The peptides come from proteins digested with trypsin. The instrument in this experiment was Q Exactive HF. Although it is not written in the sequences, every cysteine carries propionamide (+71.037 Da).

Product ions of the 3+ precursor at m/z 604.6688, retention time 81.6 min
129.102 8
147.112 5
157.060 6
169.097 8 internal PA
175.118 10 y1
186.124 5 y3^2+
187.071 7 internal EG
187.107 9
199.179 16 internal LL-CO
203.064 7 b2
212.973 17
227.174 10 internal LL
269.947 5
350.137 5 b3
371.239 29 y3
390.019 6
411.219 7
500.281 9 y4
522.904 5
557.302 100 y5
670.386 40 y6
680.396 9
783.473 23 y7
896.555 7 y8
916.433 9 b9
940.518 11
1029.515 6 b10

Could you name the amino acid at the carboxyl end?
The residue is arginine (R).

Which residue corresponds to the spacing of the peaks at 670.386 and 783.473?
The gap is 113.087, which matches leucine or isoleucine (L/I), residue mass 113.084.

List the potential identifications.
SDFPAIEGVLLLGEPVR [very strong, 99%]

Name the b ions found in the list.
b2, b3, b9 and b10.

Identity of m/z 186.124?
The annotation at m/z 186.124 is y3^2+, which stands for the last 3 residues (PVR), charge 2+.

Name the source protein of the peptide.
Haloacid dehalogenase-like hydrolase domain-containing 5 (HDHD5, F1N6K5), residues 179 to 195 (other genes whose proteins hold it: 1).

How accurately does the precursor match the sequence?
Calc. m/z 604.6682, error +0.9 ppm.